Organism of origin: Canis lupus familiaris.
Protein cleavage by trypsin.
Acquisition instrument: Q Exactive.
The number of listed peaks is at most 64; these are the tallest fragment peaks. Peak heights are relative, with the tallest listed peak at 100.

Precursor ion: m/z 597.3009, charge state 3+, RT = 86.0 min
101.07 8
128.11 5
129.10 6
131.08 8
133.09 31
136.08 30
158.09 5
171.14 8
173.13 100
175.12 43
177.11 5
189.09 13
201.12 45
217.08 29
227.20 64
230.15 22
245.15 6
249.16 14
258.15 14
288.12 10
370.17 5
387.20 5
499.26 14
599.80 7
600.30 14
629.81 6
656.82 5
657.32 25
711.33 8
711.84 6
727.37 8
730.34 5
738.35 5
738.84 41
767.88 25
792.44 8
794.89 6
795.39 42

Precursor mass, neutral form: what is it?
Neutral mass = 3 × (m/z − 1.00728) = 1788.881 Da.

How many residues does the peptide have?
The peptide has 16 residues.

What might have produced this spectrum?
TVIYDNSNRPSGVPDR (99%)

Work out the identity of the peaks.
136.08 imm(Y), 158.09 y1-NH3, 173.13 a2, 175.12 y1, 201.12 b2, 370.17 y3-NH3, 387.20 y3, 499.26 y9^2, 599.80 y11^2, 657.32 y12^2, 727.37 y7, 730.34 y13-NH3^2, 738.84 y13^2, 795.39 y14^2

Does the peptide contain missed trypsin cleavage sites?
None present.

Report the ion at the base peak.
The annotation at m/z 173.13 is a2, which stands for the first 2 residues (TV), charge 1+, minus CO.

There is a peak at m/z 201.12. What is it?
The ion at m/z 201.12 is b2, corresponding to the first 2 residues (TV), charge 1+.